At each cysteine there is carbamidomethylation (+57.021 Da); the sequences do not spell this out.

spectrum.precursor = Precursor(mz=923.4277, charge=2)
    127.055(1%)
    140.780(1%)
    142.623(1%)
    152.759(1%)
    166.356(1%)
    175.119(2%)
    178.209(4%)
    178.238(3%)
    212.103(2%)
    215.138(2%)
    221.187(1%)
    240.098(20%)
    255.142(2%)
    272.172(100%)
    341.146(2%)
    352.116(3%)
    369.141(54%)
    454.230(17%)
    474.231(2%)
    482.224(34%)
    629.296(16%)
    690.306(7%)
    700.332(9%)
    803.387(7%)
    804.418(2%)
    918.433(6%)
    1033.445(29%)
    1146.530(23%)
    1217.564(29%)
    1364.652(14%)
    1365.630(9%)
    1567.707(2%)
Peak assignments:
175.119 → y1 +R
272.172 → y2 +P
474.231 → y4 +SD
690.306 → y6 +SE
803.387 → y7 +L
1033.445 → y9 +DD
1146.530 → y10 +L
1217.564 → y11 +A
240.098 → b2 +[-17.0265]-QQ
369.141 → b3 +E
482.224 → b4 +I
629.296 → b5 +F
700.332 → b6 +A
255.142 → y2-NH3
352.116 → b3-NH3
212.103 → a2
341.146 → a3
454.230 → a4
Likeliest peptide: [-17.0265]-QQEIFALDDLSESDPR [0.99]
Modified residues: cyclisation to pyroglutamate on the N-terminus
Formula: C79H120N20O31
Error: -1.1 ppm
Stretches of unproven order: Q1-Q2, S11-E12, S13-D14

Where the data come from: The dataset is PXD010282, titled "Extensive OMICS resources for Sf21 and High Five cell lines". The study's record names Spodoptera frugiperda and Trichoplusia ni. The sample: strain: High Five; material: cells; extract: tryptic peptides, high pH reversed-phase prefractionated; method: MaxQuant Andromeda peak list, HCD FTMS. Protease for the digest: trypsin. Fragment peaks have been charge-reduced to 1+ wherever their charge could be determined.